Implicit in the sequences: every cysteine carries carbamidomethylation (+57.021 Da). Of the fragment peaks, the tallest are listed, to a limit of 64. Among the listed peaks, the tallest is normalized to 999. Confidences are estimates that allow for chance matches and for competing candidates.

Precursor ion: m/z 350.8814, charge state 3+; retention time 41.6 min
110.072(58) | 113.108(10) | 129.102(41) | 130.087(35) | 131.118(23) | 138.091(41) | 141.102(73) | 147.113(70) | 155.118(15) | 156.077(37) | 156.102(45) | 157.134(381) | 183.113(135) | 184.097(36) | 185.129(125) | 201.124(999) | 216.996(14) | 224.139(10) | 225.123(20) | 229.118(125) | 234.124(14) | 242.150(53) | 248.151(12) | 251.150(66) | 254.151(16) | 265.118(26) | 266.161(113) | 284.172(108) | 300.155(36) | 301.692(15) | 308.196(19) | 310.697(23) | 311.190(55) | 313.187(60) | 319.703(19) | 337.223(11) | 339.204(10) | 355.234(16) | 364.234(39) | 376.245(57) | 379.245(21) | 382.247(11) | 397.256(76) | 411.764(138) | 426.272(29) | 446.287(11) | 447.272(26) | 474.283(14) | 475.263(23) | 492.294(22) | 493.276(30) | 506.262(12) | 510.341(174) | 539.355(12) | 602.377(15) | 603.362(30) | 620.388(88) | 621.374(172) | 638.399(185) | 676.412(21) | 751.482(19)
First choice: DLALQLLHK
Match probability: 99%
Runners-up: none
Modifications: none
Calculated monoisotopic mass: 1049.6233 Da
Precursor error: -0.9 ppm
Matched intensity: 79%
Backbone bonds with an ion: 7 of 8
Protein: Apoptosis-enhancing nuclease (AEN, Q8WTP8)
Position in protein: 236-244
Species: Homo sapiens
Ions assigned: 201.124 a2, 157.134 LA-CO internal, 638.399 y5, 510.341 y4, 621.374 y5-NH3, 411.764 y7++, 229.118 b2, 185.129 LA internal, 266.161 y2-H2O, 284.172 y2, 397.256 y3, 147.113 y1, 251.150 LH internal, 313.187 ALQ internal, 110.072 imm(H), 376.245 y6++, 311.190 y5-NH3++, 242.150 LQ internal, 129.102 y1-H2O, 364.234 LLH internal, 300.155 b3, 130.087 y1-NH3, 426.272 LALQ internal, 492.294 QLLH internal, 379.245 y3-H2O, 319.703 y5++, 751.482 y6, 355.234 LQL internal

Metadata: The biological material was derived from Homo sapiens. The peptides result from digestion with trypsin. Dissociation method: HCD.